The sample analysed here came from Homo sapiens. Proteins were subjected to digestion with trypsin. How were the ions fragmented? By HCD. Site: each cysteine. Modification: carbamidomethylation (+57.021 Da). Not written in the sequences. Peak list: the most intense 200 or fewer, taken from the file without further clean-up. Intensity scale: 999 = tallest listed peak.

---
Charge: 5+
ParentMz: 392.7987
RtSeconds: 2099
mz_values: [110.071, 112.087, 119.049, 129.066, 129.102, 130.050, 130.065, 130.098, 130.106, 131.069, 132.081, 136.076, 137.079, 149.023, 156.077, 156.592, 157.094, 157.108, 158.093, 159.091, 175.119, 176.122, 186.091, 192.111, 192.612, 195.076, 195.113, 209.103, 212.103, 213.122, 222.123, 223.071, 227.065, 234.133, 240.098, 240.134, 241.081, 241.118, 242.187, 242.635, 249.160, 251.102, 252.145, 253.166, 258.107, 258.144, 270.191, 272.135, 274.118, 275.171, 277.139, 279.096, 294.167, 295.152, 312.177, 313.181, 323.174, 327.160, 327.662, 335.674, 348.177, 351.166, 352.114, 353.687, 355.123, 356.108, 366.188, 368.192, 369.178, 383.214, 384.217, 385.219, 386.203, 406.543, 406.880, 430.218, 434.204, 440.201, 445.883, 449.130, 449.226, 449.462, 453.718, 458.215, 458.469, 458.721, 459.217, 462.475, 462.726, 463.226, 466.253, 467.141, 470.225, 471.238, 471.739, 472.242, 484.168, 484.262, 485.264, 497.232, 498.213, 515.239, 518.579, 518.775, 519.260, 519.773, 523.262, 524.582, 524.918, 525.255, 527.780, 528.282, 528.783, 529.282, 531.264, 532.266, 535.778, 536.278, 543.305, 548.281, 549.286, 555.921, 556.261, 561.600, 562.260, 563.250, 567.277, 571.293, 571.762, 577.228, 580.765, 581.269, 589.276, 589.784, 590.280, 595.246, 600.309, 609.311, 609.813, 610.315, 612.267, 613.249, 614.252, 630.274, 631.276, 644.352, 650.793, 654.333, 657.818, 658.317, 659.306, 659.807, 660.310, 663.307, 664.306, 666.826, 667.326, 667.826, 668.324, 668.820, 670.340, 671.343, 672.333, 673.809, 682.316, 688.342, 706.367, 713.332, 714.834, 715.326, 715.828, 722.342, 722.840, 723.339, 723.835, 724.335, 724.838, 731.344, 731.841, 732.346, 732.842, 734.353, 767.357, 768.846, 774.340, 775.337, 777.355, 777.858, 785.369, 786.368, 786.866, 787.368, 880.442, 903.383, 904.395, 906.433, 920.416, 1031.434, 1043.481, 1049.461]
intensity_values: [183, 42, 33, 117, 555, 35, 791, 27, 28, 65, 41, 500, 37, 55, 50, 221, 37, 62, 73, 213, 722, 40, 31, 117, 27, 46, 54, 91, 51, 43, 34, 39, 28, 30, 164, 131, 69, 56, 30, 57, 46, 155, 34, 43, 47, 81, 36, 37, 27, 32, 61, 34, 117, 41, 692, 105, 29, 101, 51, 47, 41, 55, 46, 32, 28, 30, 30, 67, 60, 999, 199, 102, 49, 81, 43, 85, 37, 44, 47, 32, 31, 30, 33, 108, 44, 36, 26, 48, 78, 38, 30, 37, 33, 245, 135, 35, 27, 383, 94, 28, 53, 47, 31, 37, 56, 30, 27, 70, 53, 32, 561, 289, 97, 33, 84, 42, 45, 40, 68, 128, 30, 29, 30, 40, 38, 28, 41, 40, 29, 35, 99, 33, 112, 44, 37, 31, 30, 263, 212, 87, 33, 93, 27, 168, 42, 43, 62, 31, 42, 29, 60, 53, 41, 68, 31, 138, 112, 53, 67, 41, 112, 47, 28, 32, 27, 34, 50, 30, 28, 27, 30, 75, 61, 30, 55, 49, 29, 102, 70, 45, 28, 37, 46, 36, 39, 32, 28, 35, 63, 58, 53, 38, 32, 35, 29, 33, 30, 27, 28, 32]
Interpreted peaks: 110.071 is imm(H); 112.087 is imm(R-NH3); 136.076 is imm(Y); 137.079 is imm(Y) isotope; 156.592 is y2^2+; 157.094 is y2^2+ isotope; 157.108 is y1-H2O; 158.093 is y1-NH3; 159.091 is imm(W); 175.119 is y1; 176.122 is y1 isotope; 192.111 is y3^2+; 192.612 is y3^2+ isotope; 209.103 is internal-AH; 240.098 is internal-EQ-H2O; 240.134 is internal-KE-H2O; 242.187 is b2; 242.635 is y4^2+; 251.102 is internal-DY-CO; 258.107 is internal-EQ; 258.144 is internal-KE; 270.191 is internal-IR; 272.135 is internal-RD; 279.096 is internal-DY; 294.167 is y2-H2O; 295.152 is y2-NH3; 312.177 is y2; 313.181 is y2 isotope; 327.160 is y5-NH3^2+; 327.662 is y5-NH3^2+ isotope; 335.674 is y5^2+; 366.188 is y3-NH3; 368.192 is internal-KEQ-H2O; 383.214 is y3; 384.217 is y3 isotope; 385.219 is internal-IRD; 386.203 is internal-KEQ; 406.543 is y9^3+; 406.880 is y9^3+ isotope; 453.718 is b7^2+; 458.215 is internal-RDW; 459.217 is internal-RDW isotope; 462.726 is y7-NH3^2+; 463.226 is y7-NH3^2+ isotope; 466.253 is y4-H2O; 471.238 is y7^2+; 471.739 is y7^2+ isotope; 472.242 is y7^2+ 2nd isotope; 484.262 is y4; 485.264 is y4 isotope; 518.775 is y8-H2O^2+; 527.780 is y8^2+; 528.282 is y8^2+ isotope; 528.783 is y8^2+ 2nd isotope; 529.282 is y8^2+ 3rd isotope; 548.281 is internal-DYIR; 549.286 is internal-DYIR isotope; 600.309 is y9-H2O^2+; 609.311 is y9^2+; 609.813 is y9^2+ isotope; 610.315 is y9^2+ 2nd isotope; 657.818 is y10-H2O^2+; 658.317 is y10-H2O^2+ isotope; 666.826 is y10^2+; 667.326 is y10^2+ isotope; 667.826 is y10^2+ 2nd isotope; 668.324 is y10^2+ 3rd isotope; 670.340 is y5; 671.343 is y5 isotope; 722.342 is y11-H2O^2+; 722.840 is y11-H2O^2+ isotope; 723.339 is y11-H2O^2+ 2nd isotope; 731.344 is y11^2+; 731.841 is y11^2+ isotope; 732.346 is y11^2+ 2nd isotope; 732.842 is y11^2+ 3rd isotope; 767.357 is y6-H2O; 785.369 is y6; 786.368 is y6 isotope; 787.368 is y6 2nd isotope
Top hit: IKEQEDYIRDWTAHR (99%)
Modified residues: none
Chemical formula: C86H130N26O27
Precursor mass error: -1.4 ppm
Intensity explained: 61%